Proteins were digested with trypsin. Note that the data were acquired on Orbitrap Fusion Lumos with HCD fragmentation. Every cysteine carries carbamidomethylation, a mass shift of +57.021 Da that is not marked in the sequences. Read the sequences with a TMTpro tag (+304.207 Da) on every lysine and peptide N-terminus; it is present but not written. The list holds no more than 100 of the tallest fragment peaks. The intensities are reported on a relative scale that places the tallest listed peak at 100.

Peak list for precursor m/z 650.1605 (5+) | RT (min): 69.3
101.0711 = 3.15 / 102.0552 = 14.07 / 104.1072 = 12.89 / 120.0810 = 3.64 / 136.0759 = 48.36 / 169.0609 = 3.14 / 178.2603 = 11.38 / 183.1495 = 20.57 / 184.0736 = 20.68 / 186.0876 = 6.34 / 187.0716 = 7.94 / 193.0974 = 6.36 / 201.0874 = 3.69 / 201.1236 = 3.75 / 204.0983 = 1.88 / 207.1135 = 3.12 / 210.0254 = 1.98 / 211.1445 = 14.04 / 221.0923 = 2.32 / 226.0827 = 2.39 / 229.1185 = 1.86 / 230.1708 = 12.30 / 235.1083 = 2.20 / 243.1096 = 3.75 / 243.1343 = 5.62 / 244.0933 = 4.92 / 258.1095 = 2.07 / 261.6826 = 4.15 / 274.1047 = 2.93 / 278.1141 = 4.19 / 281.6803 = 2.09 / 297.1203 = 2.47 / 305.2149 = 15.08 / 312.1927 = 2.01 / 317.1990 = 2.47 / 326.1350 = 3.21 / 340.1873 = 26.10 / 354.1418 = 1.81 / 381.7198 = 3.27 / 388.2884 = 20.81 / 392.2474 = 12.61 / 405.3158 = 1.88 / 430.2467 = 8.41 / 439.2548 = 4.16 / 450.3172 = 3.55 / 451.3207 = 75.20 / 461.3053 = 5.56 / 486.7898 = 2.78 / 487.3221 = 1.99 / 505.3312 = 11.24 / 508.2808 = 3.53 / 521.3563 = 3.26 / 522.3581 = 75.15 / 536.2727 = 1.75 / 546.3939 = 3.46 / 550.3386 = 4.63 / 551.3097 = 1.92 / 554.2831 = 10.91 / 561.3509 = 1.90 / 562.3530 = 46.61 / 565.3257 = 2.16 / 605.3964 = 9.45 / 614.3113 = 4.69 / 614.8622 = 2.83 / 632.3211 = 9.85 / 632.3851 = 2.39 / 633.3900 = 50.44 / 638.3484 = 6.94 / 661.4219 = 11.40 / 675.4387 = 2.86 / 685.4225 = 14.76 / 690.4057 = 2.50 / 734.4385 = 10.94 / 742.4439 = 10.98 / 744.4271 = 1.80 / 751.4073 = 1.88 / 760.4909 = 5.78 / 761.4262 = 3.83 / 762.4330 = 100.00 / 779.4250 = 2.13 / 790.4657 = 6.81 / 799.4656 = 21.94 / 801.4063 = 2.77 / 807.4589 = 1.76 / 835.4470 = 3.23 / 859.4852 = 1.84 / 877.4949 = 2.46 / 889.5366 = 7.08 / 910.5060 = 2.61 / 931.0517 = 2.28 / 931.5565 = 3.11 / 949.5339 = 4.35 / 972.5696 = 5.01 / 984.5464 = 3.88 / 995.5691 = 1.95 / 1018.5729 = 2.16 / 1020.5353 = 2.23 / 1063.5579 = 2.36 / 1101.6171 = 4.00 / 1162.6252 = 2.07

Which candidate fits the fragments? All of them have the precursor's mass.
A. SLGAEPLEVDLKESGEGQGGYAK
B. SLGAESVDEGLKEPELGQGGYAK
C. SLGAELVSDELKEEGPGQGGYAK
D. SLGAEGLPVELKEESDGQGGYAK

Final answer: A, SLGAEPLEVDLKESGEGQGGYAK. b and y ions matched to peaks: 17 for A, 13 for B, 12 for C and 12 for D.

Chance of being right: 99%
Explained peaks: 101.0711 [imm. Q]; 102.0552 [imm. E]; 136.0759 [imm. Y]; 169.0609 [int(GE-H2O)]; 183.1495 [int(PL-CO)]; 186.0876 [int(GQ)]; 187.0716 [int(GE)]; 193.0974 [int(GY-CO)]; 201.0874 [int(AE)]; 201.1236 [int(EV-CO)]; 207.1135 [int(YA-CO)]; 211.1445 [int(PL)]; 221.0923 [int(GY)]; 226.0827 [int(GEG-H2O)]; 229.1185 [int(EV)]; 235.1083 [int(YA)]; 243.1096 [int(GQG)]; 243.1343 [int(LE)]; 244.0933 [int(GEG)]; 258.1095 [int(GAE)]; 261.6826 [y2^2]; 274.1047 [int(ESG)]; 278.1141 [int(GGY)]; 305.2149 [tag ion]; 340.1873 [int(EPL)]; 392.2474 [b1]; 439.2548 [int(PLEV)]; 451.3207 [y1]; 487.3221 [b2-H2O]; 505.3312 [b2]; 522.3581 [y2]; 546.3939 [int(LK)]; 554.2831 [int(PLEVD)]; 562.3530 [b3]; 605.3964 [a4]; 633.3900 [b4]; 661.4219 [int(DLK)]; 675.4387 [int(LKE)]; 685.4225 [y3]; 734.4385 [a5]; 742.4439 [y4]; 744.4271 [b5-H2O]; 760.4909 [int(VDLK)]; 762.4330 [b5]; 790.4657 [int(DLKE)]; 799.4656 [y5]; 859.4852 [b6]; 931.0517 [b12^2]; 931.5565 [b12^2 iso1]; 972.5696 [b7]; 984.5464 [y7]; 995.5691 [b13^2]; 1101.6171 [b8]